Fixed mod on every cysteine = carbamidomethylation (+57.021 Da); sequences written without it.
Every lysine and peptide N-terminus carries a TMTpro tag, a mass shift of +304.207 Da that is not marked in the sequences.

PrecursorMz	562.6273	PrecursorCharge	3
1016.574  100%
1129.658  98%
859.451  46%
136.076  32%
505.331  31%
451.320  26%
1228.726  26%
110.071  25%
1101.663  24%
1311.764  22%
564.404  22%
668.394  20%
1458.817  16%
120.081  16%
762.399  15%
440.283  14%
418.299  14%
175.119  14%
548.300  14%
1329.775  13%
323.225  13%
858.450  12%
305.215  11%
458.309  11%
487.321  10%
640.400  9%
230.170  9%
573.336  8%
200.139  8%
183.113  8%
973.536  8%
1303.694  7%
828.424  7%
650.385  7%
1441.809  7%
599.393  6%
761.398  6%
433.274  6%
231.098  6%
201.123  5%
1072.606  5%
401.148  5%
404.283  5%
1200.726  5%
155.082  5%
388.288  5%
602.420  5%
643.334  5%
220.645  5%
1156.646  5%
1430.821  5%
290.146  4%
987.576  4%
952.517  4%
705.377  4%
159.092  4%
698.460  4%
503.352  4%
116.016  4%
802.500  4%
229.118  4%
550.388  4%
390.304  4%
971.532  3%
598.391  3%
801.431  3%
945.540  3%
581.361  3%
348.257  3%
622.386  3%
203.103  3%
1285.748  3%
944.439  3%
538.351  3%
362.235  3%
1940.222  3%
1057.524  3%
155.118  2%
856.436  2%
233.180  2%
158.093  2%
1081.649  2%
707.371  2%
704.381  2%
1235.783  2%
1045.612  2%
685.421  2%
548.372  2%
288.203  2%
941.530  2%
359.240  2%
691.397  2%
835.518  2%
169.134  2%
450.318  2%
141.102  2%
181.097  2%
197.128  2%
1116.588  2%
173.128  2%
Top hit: LSYCPGMDVALR
Probability: 99%
Mods: only the fixed ones; Error: -0.0 ppm; Backbone bonds with an ion: 11 of 11; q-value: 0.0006; From protein: Sodium/potassium-transporting ATPase subunit alpha-3 (Atp1a3, P06687); Residues whose order the peaks leave open: none
Ion assignments:
ion	m/z
imm(Y)	136.08
y1-NH3	158.09
y1	175.12
y2	288.20
whole tag	305.22
y3	359.24
a1	390.30
PGMD internal	401.15
b1	418.30
y4	458.31
b2-H2O	487.32
b2	505.33
y5	573.34
a3	640.40
b3-H2O	650.39
b3	668.39
y6	704.38
y7	761.40
b4	828.42
y8	858.45

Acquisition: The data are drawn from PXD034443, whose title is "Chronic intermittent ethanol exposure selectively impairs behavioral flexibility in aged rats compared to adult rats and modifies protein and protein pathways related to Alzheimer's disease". This one is from Rattus norvegicus. Peptides were produced with trypsin as the protease. Data were collected on Q Exactive HF.